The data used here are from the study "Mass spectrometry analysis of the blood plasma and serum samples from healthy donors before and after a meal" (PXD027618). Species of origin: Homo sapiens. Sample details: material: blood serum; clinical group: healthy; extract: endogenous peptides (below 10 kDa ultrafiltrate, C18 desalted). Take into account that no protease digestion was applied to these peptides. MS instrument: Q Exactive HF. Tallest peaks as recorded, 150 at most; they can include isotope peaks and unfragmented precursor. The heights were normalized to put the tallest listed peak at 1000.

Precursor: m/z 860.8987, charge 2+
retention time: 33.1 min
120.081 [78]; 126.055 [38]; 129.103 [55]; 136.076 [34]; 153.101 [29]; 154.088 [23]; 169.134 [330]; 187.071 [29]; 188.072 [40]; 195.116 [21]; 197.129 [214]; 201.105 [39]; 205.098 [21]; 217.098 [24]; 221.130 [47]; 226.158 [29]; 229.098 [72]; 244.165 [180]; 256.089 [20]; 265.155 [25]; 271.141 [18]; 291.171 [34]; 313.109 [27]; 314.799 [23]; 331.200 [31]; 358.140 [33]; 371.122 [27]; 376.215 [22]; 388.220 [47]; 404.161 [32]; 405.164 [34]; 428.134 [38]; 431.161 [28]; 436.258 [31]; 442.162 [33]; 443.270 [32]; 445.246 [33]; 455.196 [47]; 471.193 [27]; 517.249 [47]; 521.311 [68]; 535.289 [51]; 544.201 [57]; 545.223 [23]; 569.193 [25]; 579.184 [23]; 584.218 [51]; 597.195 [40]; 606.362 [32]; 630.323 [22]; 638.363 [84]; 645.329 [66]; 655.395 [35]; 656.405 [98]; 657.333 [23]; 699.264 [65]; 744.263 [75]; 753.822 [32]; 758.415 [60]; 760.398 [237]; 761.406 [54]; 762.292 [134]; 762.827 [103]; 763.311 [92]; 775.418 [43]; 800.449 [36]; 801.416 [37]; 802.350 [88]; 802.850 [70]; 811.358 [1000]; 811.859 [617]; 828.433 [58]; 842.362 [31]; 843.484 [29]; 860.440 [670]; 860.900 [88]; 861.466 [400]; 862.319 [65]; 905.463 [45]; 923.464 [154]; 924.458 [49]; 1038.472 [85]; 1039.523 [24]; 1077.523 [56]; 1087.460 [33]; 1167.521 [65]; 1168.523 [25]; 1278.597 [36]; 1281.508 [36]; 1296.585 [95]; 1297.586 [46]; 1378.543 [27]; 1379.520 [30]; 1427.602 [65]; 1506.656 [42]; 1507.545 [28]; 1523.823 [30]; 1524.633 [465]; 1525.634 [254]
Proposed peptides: {"VPPMEEDYPQFGSPK": "99%"}
Precursor error: +0.8 ppm
Bonds covered: 12 of 14
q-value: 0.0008
Precursor neutral mass: 1719.783 Da
Order taken from the database: P9-Q10, P14-K15
Annotation: 811.358 y14++; 811.859 y14++ isotope; 1524.633 y13+; 169.134 a2+; 1525.634 y13+ isotope; 760.398 y7+; 197.129 b2+; 244.165 y2+; 923.464 y8+; 762.827 y13++; 1296.585 y11+; 860.900 precursor++; 802.350 y14-H2O++; 1038.472 y9+; 120.081 imm(F); 229.098 int. PM; 802.850 y14-H2O++ isotope; 645.329 y6-H2O+; 1427.602 y12+; 699.264 int. PPMEED; 1167.521 y10+; 129.103 y1-H2O+; 761.406 y7+ isotope; 535.289 y5+; 924.458 y8+ isotope; 455.196 int. PPME; 388.220 y4+; 1297.586 y11+ isotope; 905.463 y8-H2O+; 1506.656 y13-H2O+; 201.105 int. PM-CO; 1278.597 y11-H2O+; 136.076 imm(Y); 358.140 int. PME; 753.822 y13-H2O++; 331.200 y3+; 226.158 y2-H2O+; 1168.523 y10+ isotope; 195.116 int. PP; 205.098 int. FG